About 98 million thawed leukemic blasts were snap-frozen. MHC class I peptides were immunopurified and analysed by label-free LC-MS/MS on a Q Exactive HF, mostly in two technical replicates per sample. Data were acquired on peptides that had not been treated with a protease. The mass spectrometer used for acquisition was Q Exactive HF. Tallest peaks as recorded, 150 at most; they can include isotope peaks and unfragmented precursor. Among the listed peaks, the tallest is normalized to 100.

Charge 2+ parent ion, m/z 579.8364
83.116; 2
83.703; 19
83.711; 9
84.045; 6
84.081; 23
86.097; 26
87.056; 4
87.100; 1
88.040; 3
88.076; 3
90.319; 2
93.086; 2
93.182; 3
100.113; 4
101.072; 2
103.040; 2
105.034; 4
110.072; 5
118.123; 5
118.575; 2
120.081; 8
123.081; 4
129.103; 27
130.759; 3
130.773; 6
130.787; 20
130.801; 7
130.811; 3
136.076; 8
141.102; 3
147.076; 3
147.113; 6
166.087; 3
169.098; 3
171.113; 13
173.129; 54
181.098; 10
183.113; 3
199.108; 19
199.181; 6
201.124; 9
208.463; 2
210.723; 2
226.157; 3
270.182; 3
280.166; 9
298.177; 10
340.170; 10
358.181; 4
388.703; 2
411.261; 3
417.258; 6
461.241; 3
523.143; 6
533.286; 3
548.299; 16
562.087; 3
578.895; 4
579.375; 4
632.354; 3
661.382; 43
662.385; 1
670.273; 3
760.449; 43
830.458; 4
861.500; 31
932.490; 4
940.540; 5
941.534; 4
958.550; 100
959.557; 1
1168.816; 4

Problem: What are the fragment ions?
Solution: y1 = 147.11 | y3 = 417.26 | y4 = 548.30 | y5 = 661.38 | y6 = 760.45 | y7 = 861.50 | y8 = 958.55 | b2 = 201.12 | b3 = 298.18 | y1-H2O = 129.10 | y8-H2O = 940.54 | b2-H2O = 183.11 | b3-H2O = 280.17 | a2 = 173.13 | a3 = 270.18 | PT-CO internal = 171.11 | PT-H2O internal = 181.10 | PT internal = 199.11 | LPTV internal = 411.26 | immonium K-NH3 = 84.08 | immonium L/I = 86.10 | immonium N = 87.06 | immonium L/I 13C = 87.10 | y5 13C = 662.39 | y8 13C = 959.56

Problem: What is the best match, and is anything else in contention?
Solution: SLPTVIMRNK
Reliability: high

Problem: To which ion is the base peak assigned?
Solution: The m/z 958.550 peak is y8, meaning the last 8 residues (PTVIMRNK), charge 1+.

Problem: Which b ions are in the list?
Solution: b2 and b3.

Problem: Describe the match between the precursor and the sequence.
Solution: Since the calculated m/z is 579.8368, the error works out to -0.7 ppm.